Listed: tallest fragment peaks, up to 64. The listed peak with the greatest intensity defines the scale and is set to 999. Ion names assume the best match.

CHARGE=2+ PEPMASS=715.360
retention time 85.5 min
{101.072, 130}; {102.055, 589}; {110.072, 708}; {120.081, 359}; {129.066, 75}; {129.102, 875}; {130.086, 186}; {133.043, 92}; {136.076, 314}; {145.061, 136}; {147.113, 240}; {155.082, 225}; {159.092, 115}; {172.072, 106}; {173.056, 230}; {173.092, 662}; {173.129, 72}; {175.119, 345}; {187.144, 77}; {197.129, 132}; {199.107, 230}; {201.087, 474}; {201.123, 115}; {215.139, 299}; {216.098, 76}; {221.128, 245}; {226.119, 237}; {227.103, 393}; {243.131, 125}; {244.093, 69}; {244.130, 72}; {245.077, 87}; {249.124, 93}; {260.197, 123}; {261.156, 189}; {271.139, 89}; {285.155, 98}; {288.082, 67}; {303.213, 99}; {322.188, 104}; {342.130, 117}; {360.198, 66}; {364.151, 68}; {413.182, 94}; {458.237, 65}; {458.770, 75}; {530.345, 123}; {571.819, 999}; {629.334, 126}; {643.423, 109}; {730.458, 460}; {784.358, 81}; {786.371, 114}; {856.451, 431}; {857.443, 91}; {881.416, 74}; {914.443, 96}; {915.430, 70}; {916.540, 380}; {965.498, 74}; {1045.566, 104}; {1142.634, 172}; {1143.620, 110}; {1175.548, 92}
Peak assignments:
571.819 y9^2+
102.055 imm E
730.458 y6
916.540 y7
175.119 y1
173.056 b1
1142.634 y9
145.061 a1
629.334 y10^2+
530.345 y4
342.130 DPE internal
159.092 imm W
643.423 y5
1045.566 y8
303.213 y2
413.182 PEW internal
458.770 y7^2+
288.082 b2
Plausible peptides: {"[Carbamyl]-EDPEWSLNIKR": "85%", "another sequence or form": "15%"}
PTMs: carbamylation on the N-terminus
Molecular formula: C62H96N18O21
Monoisotopic mass: 1428.6997 Da
Share of listed intensity explained: 33%
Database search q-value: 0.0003
Protein match: Vitellogenin (NEMVEDRAFT_v1g205229, A7S177)
Residues: 195-205
Species: Nematostella vectensis
Neutral mass: 1428.705 Da
Residues whose order the peaks leave open: N8-I9

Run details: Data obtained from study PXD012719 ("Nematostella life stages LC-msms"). Taxonomy: Nematostella vectensis. Protease for the digest: trypsin. Precursors were fragmented using HCD; instrument: Q Exactive.